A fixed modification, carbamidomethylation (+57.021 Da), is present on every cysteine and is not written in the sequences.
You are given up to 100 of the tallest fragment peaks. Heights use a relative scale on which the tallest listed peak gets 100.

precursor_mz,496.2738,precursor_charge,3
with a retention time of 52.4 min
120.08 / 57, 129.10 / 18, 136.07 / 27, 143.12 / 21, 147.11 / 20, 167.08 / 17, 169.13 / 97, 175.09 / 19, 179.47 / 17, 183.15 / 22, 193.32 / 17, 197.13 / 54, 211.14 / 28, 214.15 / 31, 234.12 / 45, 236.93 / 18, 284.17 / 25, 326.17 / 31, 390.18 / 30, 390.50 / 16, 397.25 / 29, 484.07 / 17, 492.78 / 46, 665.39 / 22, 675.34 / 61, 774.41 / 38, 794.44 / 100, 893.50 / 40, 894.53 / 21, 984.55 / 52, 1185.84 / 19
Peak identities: 120.08 imm. F; 129.10 y(1)-H2O; 136.07 imm. Y; 147.11 y(1); 183.15 internal LP-CO; 211.14 internal LP; 234.12 a(2); 284.17 y(2); 390.18 b(3); 397.25 y(3); 492.78 y(8)(2+); 675.34 y(5); 774.41 y(6); 984.55 y(8)
Best match: NFQLPLVYDLHK
ID confidence: 99%
Next best: none
Elemental formula: C71H107N17O18
Calculated monoisotopic mass: 1485.7980 Da
Precursor error: +1.1 ppm
Explained intensity: 47%
Source protein: INCENP_ARK-bind domain-containing protein (C16H3.3, Q94170)
Residues: 649-660
Observed mass: 1485.800 Da
Residues whose order the peaks leave open: N1-Q3, P5-L6, Y8-D9

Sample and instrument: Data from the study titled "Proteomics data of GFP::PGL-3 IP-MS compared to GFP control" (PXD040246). Taxonomy: Caenorhabditis elegans. Sample conditions: material: embryos; treatment: heat stress (26 °C); extract: GFP-Trap immunoprecipitation. The enzyme used for digestion was trypsin. MS instrument: Orbitrap Exploris 480 | fragmentation: HCD.